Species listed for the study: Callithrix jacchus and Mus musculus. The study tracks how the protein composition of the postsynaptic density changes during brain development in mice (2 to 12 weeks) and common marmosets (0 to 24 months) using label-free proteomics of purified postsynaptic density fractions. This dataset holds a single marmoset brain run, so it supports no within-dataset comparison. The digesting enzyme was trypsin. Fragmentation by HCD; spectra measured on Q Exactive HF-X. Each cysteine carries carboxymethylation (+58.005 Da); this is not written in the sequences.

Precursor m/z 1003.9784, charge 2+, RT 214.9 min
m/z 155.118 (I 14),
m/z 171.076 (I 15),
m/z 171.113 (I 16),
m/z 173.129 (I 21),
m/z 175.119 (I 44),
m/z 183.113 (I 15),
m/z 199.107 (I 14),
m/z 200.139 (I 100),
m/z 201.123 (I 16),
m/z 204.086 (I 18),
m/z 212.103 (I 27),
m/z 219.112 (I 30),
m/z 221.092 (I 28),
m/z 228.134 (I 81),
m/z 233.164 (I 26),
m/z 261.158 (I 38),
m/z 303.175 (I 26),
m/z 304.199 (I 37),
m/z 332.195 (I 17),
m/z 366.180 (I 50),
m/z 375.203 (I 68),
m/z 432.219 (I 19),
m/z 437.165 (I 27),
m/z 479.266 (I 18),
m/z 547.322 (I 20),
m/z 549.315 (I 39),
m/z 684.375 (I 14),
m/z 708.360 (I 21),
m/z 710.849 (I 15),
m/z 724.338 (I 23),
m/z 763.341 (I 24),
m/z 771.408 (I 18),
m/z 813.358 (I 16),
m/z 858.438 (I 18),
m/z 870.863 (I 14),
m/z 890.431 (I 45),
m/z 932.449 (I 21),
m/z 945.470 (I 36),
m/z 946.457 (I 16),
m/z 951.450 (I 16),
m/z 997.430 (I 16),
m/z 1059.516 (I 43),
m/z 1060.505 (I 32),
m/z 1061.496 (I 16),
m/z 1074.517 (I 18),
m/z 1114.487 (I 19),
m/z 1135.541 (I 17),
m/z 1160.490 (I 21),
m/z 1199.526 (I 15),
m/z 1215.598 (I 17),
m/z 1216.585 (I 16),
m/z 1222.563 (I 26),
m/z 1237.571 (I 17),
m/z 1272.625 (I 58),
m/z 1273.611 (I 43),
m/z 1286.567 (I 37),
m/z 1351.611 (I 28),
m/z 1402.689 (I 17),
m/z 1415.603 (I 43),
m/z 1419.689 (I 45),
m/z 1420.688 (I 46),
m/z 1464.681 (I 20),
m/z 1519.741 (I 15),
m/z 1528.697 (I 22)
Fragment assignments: b3 366.180 | y1 175.119 | y11 1415.603 | y10 1286.567 | b2 219.112 | y11-CH4SO 1351.611 | y10-CH4SO 1222.563 | y2 303.175 | y12 1528.697 | y5 708.360 | y3 432.219 | b4 479.266 | y9-CH4SO 1135.541 | y7 951.450 | y9 1199.526
Proposed peptide: FAFLLESTM[Oxidation]NEYIEQR
Estimated probability: 0.99
Also possible: none close
Mods: oxidation on M9
Chemical formula: C90H135N21O29S
Calculated mass: 2005.9455 Da
Matched intensity: 23%
Bond coverage: 11 of 15
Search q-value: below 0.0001
Measured neutral mass: 2005.942 Da